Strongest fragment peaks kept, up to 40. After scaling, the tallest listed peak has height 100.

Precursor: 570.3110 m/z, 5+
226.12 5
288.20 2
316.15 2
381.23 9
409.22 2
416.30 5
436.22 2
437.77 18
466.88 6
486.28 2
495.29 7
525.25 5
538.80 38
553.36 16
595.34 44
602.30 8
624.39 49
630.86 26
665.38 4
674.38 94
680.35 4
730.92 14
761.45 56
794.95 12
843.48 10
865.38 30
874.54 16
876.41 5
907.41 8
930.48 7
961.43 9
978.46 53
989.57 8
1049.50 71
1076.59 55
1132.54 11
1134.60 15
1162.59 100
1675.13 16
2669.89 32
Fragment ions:
y2: 288.20
y3: 416.30
y4: 553.36
y5: 624.39
y6: 761.45
y6^2+: 381.23
y7: 874.54
y7^2+: 437.77
y8: 989.57
y8^2+: 495.29
y9: 1076.59
y9^2+: 538.80
y10^2+: 595.34
y11^2+: 630.86
y12^2+: 674.38
y13^2+: 730.92
y15^2+: 794.95
y16^2+: 843.48
b11: 1049.50
b11^2+: 525.25
b12: 1162.59
y8-H2O^2+: 486.28
int PGA: 226.12
int LSD: 316.15
Interpretation: ALANAAGHLDDLPGALSALSDLHAHKLR (0.99)
PTMs: none
Formula: C124H203N39O38
Precursor mass error: +1.2 ppm
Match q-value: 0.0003
Observed mass: 2846.519 Da
Residues whose order the peaks leave open: A1-D11, G14-A15, L27-R28

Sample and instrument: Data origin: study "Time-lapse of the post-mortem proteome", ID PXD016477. Taxon: Mus musculus. Dentaries cleaned, crushed, HCl-demineralised; pellet resuspended in ammonium bicarbonate/DTT/urea, trypsin digested; nano-LC C18 120 min gradient on Q Exactive, DDA top-10, label-free spectral counting. The sample: strain: CBB6F1; material: mandible (dentary); genotype: wild type; treatment: post-mortem at 21 °C; time: 24 h post-mortem. Digestion of the proteins employed trypsin. The instrument in this experiment was Q Exactive.